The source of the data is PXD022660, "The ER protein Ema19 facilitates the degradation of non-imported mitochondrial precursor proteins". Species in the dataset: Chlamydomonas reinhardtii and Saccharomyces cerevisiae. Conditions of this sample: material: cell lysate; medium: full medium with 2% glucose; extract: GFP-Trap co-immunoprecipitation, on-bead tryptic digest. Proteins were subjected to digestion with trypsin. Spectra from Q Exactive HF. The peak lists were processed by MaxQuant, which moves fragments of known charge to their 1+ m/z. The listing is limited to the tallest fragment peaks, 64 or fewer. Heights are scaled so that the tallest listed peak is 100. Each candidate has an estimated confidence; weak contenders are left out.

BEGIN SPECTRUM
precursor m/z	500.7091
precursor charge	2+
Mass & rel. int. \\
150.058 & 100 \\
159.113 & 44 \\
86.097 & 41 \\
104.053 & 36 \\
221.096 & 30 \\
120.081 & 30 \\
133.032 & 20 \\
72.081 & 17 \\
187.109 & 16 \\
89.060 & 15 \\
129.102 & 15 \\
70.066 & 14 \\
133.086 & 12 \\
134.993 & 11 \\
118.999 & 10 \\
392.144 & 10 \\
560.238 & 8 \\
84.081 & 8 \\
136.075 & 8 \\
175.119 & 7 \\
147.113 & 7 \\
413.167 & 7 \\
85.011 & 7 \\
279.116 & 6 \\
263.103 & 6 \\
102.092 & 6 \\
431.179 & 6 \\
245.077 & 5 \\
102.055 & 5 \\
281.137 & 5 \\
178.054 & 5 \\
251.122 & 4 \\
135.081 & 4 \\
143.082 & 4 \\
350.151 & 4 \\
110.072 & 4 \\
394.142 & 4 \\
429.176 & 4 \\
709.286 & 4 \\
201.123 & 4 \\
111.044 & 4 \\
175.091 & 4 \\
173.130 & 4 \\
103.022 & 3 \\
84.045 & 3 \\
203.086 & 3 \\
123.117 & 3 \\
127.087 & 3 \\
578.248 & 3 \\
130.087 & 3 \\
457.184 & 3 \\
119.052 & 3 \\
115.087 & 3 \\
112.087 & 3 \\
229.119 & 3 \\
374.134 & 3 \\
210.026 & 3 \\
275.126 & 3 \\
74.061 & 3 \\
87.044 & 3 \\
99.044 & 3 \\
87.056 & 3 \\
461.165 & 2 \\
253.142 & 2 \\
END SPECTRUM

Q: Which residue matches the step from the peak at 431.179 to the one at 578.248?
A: The spacing of 147.069 matches phenylalanine (F), whose residue mass is 147.068.

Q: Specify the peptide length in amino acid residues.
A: 9 residues in total.

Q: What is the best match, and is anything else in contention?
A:
* SVEDFMAAM, secure, 99%

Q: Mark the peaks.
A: 150.058: y1, 221.096: y2, 187.109: b2, 431.179: b4, 578.248: b5, 709.286: b6, 203.086: y2-H2O, 413.167: b4-H2O, 560.238: b5-H2O, 159.113: a2, 115.087: internal-AA-CO, 143.082: internal-AA, 201.123: internal-VE-CO, 229.119: internal-VE, 245.077: internal-ED, 251.122: internal-FM-CO, 263.103: internal-DF, 279.116: internal-FM, 350.151: internal-FMA, 374.134: internal-EDF-H2O, 392.144: internal-EDF, 394.142: internal-DFM, 72.081: V immonium, 84.045: E-H2O immonium, 102.055: E immonium, 104.053: M immonium, 120.081: F immonium

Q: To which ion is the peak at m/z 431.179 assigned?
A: Peak m/z 431.179 -> b4: the first 4 residues (SVED), charge 1+.

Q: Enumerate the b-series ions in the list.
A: b2, b4, b5 and b6.

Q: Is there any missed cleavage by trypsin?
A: No missed cleavages.

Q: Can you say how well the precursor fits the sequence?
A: The calculated m/z is 500.7094, so the error is -0.5 ppm.